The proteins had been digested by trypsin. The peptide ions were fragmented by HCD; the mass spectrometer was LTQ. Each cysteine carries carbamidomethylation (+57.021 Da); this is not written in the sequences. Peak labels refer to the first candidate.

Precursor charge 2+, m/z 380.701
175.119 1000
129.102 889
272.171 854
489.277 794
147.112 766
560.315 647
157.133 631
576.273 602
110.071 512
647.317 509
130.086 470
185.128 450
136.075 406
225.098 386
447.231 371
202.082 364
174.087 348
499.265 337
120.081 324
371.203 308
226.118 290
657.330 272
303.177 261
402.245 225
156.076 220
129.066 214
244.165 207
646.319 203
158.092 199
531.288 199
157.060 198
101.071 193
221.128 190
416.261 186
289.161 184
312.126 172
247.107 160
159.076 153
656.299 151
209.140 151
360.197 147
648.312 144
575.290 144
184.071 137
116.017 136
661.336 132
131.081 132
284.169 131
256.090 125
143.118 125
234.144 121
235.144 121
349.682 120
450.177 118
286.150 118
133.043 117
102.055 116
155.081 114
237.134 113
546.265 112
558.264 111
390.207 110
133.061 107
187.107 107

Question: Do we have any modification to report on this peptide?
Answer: Negative.

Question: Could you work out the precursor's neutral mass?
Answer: Mass (neutral) 759.387 Da, computed as (m/z − 1.00728) × 2.

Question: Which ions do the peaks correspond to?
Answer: 175.119 -> y1, 303.177 -> y3, 360.197 -> y4, 447.231 -> y5, 576.273 -> y6, 185.128 -> b2, 158.092 -> y1-NH3, 286.150 -> y3-NH3, 558.264 -> y6-H2O, 157.133 -> a2, 184.071 -> internal SGG-H2O, 202.082 -> internal SGG, 102.055 -> imm. E

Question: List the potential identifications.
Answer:
- LAESGGAR - 99%

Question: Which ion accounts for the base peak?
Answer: For m/z 175.119, the assignment is y1: the last residue (R), charge 1+.

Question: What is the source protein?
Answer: Gamma-glutamyl hydrolase 2 (GGH2, O65355), residues 86 to 93; number of other genes with the same peptide: 4.